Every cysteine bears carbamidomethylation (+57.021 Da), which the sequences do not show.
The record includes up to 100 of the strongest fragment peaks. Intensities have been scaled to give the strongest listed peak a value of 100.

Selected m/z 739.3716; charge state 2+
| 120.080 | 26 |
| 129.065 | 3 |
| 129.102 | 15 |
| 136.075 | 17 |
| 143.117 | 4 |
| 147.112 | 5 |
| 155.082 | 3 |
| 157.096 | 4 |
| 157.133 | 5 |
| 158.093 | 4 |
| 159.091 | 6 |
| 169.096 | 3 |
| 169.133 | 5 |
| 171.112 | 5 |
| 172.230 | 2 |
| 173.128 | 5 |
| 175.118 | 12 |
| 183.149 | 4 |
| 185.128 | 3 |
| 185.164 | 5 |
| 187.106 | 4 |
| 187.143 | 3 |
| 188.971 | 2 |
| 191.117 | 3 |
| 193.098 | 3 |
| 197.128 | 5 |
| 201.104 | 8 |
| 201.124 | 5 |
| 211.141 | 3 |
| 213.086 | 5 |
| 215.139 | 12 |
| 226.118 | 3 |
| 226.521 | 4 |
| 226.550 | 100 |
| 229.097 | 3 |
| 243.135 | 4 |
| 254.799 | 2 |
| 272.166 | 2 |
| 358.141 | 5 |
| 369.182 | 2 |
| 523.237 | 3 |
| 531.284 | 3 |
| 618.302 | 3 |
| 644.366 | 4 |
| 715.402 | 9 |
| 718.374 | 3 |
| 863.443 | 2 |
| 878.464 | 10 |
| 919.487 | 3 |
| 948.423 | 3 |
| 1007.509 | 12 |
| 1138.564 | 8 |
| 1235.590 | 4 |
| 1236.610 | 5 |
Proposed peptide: ELPMEYALELNR, 99%
PTMs: none; Formula: C65H104N16O21S; Theoretical neutral mass: 1476.7283 Da; Precursor mass error: +0.3 ppm; Matched intensity: 25%; Bond coverage: 7 of 11; Precursor neutral mass: 1476.729 Da; Stretches of unproven order: E1-L2, P3-M4, E9-N11
Annotated peaks:
y1 +R	175.118
y4 +ELN	531.284
y5 +L	644.366
y6 +A	715.402
y7 +Y	878.464
y8 +E	1007.509
y10 +PM	1235.590
y10²⁺	618.302
b2 +EL	243.135
y1-NH3	158.093
a2	215.139
PME internal	358.141
Y immonium	136.075

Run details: Digestion was done with trypsin. Fragmentation by HCD; spectra measured on Orbitrap Exploris 480.